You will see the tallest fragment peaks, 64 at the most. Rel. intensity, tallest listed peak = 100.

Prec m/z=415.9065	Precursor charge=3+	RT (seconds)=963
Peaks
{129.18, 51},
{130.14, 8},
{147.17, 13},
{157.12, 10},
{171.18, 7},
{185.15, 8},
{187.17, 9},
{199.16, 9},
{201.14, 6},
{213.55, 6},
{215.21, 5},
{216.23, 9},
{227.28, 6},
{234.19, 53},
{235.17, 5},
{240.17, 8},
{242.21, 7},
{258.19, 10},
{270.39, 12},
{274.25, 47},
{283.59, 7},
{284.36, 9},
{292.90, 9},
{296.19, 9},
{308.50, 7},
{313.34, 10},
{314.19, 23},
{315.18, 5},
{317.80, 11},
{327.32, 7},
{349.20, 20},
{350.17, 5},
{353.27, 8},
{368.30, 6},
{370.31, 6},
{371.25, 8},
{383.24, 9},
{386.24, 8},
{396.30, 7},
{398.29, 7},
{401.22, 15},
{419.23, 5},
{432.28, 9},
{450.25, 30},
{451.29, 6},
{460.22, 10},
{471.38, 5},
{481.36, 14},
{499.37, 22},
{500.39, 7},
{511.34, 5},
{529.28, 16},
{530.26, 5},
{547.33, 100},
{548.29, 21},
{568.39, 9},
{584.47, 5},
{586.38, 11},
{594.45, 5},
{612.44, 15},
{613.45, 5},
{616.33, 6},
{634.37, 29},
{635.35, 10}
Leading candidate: IKGVTLSPTDSK
Posterior probability: 99%
Mass error: +0.0 ppm; Bonds covered: 9 of 11; Protein match: cellulase (Ccel_0286, B8I593); Location: 291-302; Organism: Ruminiclostridium cellulolyticum; Order not fixed by the main ion series: I1-K2, G3-V4
Matched peaks:
547.33: y5
234.19: y2
129.18: y1-H2O
274.25: y5++
450.25: y4
634.37: y6
499.37: b5
548.29: y5 isotope
349.20: y3
529.28: y5-H2O
612.44: b6
481.36: b5-H2O
147.17: y1
317.80: y6++
635.35: y6 isotope
432.28: y4-H2O
242.21: b2
398.29: b4
500.39: b5 isotope
616.33: y6-H2O
451.29: y4 isotope
613.45: b6 isotope
594.45: b6-H2O
471.38: a5

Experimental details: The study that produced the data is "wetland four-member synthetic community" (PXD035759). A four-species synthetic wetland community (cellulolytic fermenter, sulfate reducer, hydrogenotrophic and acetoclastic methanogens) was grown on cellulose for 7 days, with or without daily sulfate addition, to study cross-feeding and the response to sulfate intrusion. Sample conditions: organism: Ruminiclostridium cellulolyticum + Desulfovibrio vulgaris + Methanospirillum hungatei + Methanosaeta concilii; strain: H10 + Hildenborough + JF-1 + GP6; material: cells (quad-culture cell pellet); medium: modified VM medium with 10 g/L cellulose. Enzyme: trypsin. Instrument = LTQ Orbitrap Elite; fragmentation = HCD. Fragment m/z values are accurate only to about 0.5.